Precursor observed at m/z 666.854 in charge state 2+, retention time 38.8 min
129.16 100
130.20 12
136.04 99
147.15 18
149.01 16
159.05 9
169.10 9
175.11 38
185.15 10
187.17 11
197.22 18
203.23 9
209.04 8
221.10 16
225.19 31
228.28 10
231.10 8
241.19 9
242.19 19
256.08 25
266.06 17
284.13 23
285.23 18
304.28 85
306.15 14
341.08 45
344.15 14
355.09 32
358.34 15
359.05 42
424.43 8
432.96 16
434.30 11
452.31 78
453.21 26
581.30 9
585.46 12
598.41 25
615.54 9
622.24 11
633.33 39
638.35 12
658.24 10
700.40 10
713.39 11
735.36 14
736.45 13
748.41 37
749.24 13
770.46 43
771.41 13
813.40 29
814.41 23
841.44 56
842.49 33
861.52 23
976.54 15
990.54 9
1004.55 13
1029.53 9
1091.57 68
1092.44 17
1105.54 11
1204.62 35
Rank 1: KLTEIDLTDER, probability 0.99
Formula: C56H97N15O22 | Cleavages seen: 9 of 10 | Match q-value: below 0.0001 | Protein match: Uncharacterized protein (MSMEG_4195, A0QZY6) | Precursor neutral mass: 1331.693 Da | Order not shown by the fragments: T8-D9
Annotation: y1 at 175.11; y2 at 304.28; y5 at 633.33; y6 at 748.41; y7 at 861.52; y8 at 990.54; y9 at 1091.57; y10 at 1204.62; b2 at 242.19; b5 at 585.46; b6 at 700.40; b7 at 813.40; b9 at 1029.53; b2-NH3 at 225.19; y6 M+1 at 749.24; y9 M+1 at 1092.44

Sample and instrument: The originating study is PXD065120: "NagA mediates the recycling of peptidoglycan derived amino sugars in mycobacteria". Sample origin: Mycolicibacterium smegmatis. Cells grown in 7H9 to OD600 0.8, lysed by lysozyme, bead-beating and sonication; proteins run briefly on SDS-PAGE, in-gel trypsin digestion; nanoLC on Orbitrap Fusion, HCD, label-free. Experimental condition: material: whole cells; medium: Middlebrook 7H9; time: mid-exponential phase (OD600 0.8); genotype: nagA deletion mutant. Peptides were generated by digestion with trypsin. For these measurements the instrument was Orbitrap Fusion. Expect fragment mass errors of up to 0.5 m/z.